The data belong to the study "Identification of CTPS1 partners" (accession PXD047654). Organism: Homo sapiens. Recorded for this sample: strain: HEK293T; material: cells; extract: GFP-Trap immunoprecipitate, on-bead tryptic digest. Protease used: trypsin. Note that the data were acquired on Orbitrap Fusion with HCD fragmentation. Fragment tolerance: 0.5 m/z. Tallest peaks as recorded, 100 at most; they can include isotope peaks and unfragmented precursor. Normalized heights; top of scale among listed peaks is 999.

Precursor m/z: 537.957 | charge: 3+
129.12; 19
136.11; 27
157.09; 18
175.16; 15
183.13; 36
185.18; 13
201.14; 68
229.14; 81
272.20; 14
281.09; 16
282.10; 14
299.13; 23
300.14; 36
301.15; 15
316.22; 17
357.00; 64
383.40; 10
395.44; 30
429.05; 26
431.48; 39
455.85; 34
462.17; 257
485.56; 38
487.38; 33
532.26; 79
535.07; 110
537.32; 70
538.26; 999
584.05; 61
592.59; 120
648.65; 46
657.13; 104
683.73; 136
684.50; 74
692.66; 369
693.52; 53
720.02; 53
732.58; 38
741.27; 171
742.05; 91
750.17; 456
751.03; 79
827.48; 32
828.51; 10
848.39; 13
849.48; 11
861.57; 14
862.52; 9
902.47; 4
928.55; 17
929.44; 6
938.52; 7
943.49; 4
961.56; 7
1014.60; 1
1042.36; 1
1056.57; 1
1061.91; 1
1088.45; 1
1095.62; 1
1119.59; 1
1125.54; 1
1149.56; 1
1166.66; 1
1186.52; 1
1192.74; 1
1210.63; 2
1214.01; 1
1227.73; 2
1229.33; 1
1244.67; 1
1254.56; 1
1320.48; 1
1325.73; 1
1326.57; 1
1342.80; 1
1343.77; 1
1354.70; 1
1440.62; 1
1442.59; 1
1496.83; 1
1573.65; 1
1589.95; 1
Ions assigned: y1-H2O 157.09, y1 175.16, a2 201.14, b2 229.14, b3 300.14, y10^3 395.44, y12^3 462.17, y8^2 485.56, parent-H2O^3 532.26, y9^2 535.07, y10^2 592.59, y11^2 657.13, y12-H2O^2 or y12-NH3^2 683.73, y12^2 692.66, y13-H2O^2 or y13-NH3^2 741.27, y13^2 750.17, b10 1056.57
Shortlist: {"LDAEDVIGSRRQPR": 0.99}
Mods: none
Calculated mass: 1610.8489 Da
Species: Homo sapiens
Residues whose order the peaks leave open: I7-R10, R11-P13